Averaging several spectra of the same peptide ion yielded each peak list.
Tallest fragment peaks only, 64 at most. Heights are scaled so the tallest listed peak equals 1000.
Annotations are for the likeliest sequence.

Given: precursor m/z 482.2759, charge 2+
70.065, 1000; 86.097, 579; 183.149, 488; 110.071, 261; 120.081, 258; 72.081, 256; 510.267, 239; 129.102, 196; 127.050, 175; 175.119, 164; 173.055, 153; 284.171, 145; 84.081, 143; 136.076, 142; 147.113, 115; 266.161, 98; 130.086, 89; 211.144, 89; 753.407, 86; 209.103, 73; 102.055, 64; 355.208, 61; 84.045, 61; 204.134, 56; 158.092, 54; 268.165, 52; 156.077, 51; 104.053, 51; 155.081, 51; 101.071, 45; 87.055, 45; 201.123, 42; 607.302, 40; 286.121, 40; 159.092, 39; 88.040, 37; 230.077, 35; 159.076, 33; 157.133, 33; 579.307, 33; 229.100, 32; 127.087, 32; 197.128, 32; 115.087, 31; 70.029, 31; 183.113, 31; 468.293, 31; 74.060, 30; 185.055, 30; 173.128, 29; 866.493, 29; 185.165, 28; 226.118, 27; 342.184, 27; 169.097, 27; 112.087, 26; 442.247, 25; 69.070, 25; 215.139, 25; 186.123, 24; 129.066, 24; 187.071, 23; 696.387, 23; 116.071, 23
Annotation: 70.065 [imm P]; 84.081 [imm K-NH3]; 86.097 [imm L/I]; 104.053 [imm M]; 110.071 [imm H]; 127.087 [GP-CO internal]; 129.102 [y1-H2O]; 130.086 [y1-NH3]; 147.113 [y1]; 155.081 [GP internal]; 183.149 [a2]; 209.103 [AH internal]; 211.144 [b2]; 229.100 [PM internal]; 266.161 [y2-H2O]; 268.165 [b3]; 284.171 [y2]; 286.121 [GPM internal]; 342.184 [PML internal]; 355.208 [y3]; 468.293 [y4]; 696.387 [y6]; 753.407 [y7]; 866.493 [y8]
Candidates:
1. PLGPMLAHK	99%
Calculated monoisotopic mass: 962.5372 Da
Share of listed intensity explained: 60%
Bond coverage: 7 of 8
Stretches of unproven order: P4-M5

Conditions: The sample under study is from Escherichia coli. Fragmented by HCD.